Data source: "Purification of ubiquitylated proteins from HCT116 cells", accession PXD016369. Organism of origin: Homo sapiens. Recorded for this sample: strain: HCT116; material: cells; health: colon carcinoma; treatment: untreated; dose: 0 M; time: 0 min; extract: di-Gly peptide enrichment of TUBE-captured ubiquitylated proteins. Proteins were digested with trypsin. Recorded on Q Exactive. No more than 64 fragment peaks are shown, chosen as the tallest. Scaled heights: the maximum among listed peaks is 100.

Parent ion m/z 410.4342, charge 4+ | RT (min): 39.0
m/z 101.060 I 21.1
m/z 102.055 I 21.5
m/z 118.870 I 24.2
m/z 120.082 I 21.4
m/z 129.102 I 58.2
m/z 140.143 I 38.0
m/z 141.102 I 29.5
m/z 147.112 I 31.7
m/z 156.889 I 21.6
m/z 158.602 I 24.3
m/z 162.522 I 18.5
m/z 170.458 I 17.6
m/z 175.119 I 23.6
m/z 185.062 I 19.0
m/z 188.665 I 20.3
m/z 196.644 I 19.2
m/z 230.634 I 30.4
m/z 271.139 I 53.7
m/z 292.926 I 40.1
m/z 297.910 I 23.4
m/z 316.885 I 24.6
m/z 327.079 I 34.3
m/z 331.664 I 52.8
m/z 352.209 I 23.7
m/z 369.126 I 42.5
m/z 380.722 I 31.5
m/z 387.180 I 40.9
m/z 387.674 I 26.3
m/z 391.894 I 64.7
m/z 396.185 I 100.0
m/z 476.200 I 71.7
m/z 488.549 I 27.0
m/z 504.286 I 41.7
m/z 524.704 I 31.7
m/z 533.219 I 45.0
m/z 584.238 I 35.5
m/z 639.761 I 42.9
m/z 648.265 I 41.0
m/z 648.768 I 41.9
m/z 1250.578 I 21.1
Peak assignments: 175.119 y(1); 230.634 y(3)^2+; 331.664 y(5)^2+; 396.185 y(6)^2+; 476.200 y(7)^2+; 533.219 y(8)^2+; 648.265 y(10)^2+; 387.180 y(6)-18^2+; 387.674 y(6)-17^2+; 524.704 y(8)-17^2+; 102.055 E immonium; 648.768 y(10)^2+ 13C
Interpretation: TK[GG]ETNC[Carbamidomethyl]ESDRER
Confidence: 0.99
Molecular formula: C61H103N23O28S
Calculated monoisotopic mass: 1637.7064 Da
Precursor error: +0.8 ppm
Matched intensity: 38%
Backbone bonds with an ion: 7 of 11
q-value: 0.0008
From protein: E3 ubiquitin-protein ligase HUWE1 (HUWE1, Q7Z6Z7)
Location: 3356-3367
Organism: Homo sapiens
Order taken from the database: T1-K2, E3-T4, S8-D9, R10-E11